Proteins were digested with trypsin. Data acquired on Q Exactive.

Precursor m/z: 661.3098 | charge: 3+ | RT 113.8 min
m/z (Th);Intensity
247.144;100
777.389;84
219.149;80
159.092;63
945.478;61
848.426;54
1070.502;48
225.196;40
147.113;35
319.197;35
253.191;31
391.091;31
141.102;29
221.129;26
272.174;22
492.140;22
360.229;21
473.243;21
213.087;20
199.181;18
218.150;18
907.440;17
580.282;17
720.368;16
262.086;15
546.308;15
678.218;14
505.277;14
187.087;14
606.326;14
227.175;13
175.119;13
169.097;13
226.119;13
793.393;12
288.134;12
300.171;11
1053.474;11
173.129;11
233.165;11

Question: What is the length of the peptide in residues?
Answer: Number of residues: 17.

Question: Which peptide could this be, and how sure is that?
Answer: VFIWTC(+57.02)DDPAGNTWTAK
Reliability: 0.99
Alternative assignments: none

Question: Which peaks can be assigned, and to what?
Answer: 147.11 -> y1 | 218.15 -> y2 | 319.20 -> y3 | 505.28 -> y4 | 606.33 -> y5 | 720.37 -> y6 | 777.39 -> y7 | 848.43 -> y8 | 945.48 -> y9 | 473.24 -> y9^2+ | 247.14 -> b2 | 360.23 -> b3 | 546.31 -> b4 | 219.15 -> a2 | 141.10 -> internal PA-CO | 169.10 -> internal PA | 213.09 -> internal DP | 226.12 -> internal PAG | 262.09 -> internal TC(+57.02) | 272.17 -> internal IW-CO | 288.13 -> internal WT | 300.17 -> internal IW | 391.09 -> internal C(+57.02)DD | 492.14 -> internal TC(+57.02)DD | 159.09 -> W immonium

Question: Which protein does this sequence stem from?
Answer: Protein SEC13 homolog (sec13, A0A8P4JZ75), residues 265 to 281.

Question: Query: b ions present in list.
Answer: b2, b3 and b4.